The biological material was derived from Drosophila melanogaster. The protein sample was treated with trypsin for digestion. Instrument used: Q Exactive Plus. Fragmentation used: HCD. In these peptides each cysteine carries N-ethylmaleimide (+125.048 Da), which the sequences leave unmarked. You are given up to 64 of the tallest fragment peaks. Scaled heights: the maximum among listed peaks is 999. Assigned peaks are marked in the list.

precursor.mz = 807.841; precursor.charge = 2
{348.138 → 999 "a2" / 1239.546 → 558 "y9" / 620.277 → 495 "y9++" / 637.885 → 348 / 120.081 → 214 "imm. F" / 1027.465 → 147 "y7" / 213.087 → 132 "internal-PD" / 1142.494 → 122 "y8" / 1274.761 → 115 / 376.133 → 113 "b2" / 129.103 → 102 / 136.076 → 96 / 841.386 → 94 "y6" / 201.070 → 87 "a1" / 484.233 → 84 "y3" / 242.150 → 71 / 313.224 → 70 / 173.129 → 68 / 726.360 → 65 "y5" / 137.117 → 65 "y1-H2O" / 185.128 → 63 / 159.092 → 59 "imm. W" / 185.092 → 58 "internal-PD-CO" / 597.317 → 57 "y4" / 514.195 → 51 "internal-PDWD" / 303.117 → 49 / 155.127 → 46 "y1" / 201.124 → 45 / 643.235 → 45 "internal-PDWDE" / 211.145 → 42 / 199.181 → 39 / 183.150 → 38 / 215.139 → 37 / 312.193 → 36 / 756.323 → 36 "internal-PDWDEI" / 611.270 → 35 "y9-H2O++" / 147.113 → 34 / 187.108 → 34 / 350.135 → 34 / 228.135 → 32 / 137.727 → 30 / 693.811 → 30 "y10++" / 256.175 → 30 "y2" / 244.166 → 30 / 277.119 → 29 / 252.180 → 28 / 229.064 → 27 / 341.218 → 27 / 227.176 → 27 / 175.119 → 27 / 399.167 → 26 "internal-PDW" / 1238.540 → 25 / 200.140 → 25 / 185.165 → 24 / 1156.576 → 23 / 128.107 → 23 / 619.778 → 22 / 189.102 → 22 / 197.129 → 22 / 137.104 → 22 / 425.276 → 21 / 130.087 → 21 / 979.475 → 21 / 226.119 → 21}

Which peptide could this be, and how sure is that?
CFPDWDEICTK[Label:13C(6)15N(2)]
ID confidence: secure

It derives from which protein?
Failed axon connections (fax, Q95RI5), residues 346 to 356; it is shared, with other genes numbering 1.

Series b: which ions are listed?
b2.

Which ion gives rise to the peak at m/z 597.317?
Ion: y4. m/z: 597.317. Corresponds to the last 4 residues (ICTK), charge 1+.

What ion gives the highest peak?
What appears at m/z 348.138 is a2, namely the first 2 residues (CF), charge 1+, minus CO.